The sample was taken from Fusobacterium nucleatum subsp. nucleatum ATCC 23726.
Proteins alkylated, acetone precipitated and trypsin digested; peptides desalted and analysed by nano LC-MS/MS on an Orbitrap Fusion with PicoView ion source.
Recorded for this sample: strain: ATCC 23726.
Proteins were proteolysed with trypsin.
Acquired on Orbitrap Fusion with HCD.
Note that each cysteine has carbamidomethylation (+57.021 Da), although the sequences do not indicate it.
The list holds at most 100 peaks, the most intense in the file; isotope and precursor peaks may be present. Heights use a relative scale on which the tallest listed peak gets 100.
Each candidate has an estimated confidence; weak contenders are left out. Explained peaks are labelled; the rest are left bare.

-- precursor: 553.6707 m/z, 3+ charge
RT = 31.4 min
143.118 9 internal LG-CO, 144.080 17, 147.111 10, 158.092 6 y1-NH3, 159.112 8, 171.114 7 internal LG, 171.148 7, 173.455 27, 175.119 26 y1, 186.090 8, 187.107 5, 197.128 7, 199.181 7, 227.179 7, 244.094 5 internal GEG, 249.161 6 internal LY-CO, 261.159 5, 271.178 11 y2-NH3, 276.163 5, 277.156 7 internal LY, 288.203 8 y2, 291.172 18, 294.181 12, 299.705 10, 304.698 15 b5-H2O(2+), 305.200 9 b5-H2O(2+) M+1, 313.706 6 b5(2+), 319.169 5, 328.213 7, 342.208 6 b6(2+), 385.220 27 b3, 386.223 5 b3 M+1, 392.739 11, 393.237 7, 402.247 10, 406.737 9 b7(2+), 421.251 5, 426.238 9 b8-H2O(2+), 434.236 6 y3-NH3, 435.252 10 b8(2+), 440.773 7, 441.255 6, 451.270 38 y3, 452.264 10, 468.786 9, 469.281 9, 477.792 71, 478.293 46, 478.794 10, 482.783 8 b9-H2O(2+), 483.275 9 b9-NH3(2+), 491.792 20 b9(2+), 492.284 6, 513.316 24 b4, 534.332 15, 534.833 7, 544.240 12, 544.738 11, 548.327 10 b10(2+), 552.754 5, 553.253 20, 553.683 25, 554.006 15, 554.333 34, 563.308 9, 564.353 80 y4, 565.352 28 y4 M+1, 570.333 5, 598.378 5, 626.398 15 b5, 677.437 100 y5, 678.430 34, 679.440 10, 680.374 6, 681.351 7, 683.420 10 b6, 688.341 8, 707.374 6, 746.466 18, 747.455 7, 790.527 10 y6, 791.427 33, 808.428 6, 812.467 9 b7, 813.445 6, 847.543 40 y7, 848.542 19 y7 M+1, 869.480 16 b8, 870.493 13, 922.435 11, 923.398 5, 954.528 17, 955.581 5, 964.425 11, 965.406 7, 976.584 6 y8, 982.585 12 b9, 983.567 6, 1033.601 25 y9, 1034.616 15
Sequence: RIDKLGEGIILYLR
Assignment confidence: very strong, 99%
Chemical formula: C76H131N21O20; Monoisotopic mass: 1657.9879 Da; Mass error: +1.4 ppm; Intensity explained: 46%; Bond coverage: 11 of 13; Neutral mass: 1657.990 Da